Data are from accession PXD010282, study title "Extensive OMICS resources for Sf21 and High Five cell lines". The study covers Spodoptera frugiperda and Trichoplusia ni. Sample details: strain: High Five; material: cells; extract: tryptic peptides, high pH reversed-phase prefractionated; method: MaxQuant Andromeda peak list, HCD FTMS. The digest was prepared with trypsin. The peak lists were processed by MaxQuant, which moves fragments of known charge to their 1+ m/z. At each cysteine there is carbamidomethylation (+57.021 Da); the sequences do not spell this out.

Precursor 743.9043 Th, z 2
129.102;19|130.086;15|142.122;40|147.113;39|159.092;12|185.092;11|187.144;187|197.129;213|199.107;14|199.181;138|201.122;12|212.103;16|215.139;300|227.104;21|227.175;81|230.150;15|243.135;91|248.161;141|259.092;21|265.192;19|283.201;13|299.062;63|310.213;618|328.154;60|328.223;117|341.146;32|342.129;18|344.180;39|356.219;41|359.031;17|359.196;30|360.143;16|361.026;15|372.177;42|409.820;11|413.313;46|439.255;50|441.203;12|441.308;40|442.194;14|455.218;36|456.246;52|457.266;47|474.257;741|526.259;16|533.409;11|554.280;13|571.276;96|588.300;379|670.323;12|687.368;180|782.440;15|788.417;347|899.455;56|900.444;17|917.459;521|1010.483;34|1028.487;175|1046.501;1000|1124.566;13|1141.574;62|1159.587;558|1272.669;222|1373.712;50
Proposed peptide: LTLLEETVNPETK (0.99)
PTMs: none; Calculated mass: 1485.7926 Da; Mass error: +0.9 ppm; Intensity explained: 94%; Backbone bonds with an ion: 11 of 12; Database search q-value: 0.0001; Protein match: Speckle targeted PIP5K1A-regulated poly(A) polymerase-like (LOC113496117, A0A7E5VRX5); Location: 582-594; Observed mass: 1485.794 Da; Order not fixed by the main ion series: P10-E11
Peak labels: 129.102 (y1-H2O+), 130.086 (y1-NH3+), 147.113 (y1+), 187.144 (a2+), 197.129 (b2-H2O+), 199.107 (int PE-CO), 199.181 (int LL-CO), 201.122 (int TV), 212.103 (int NP), 215.139 (b2+), 227.104 (int PE), 227.175 (int LL), 230.150 (y2-H2O+), 243.135 (int LE), 248.161 (y2+), 259.092 (int EE), 310.213 (b3-H2O+), 328.154 (int PET), 328.223 (b3+), 341.146 (int NPE), 342.129 (int EET-H2O), 356.219 (int LLE), 359.196 (y3-H2O+), 360.143 (int EET), 372.177 (int LEE), 413.313 (a4+), 441.308 (b4+), 442.194 (int NPET), 456.246 (y4-H2O+), 457.266 (int TLLE), 474.257 (y4+), 571.276 (y5-NH3+), 588.300 (y5+), 687.368 (y6+), 788.417 (y7+), 899.455 (y8-H2O+), 917.459 (y8+), 1028.487 (y9-H2O+), 1046.501 (y9+), 1141.574 (y10-H2O+), 1159.587 (y10+), 1272.669 (y11+), 1373.712 (y12+)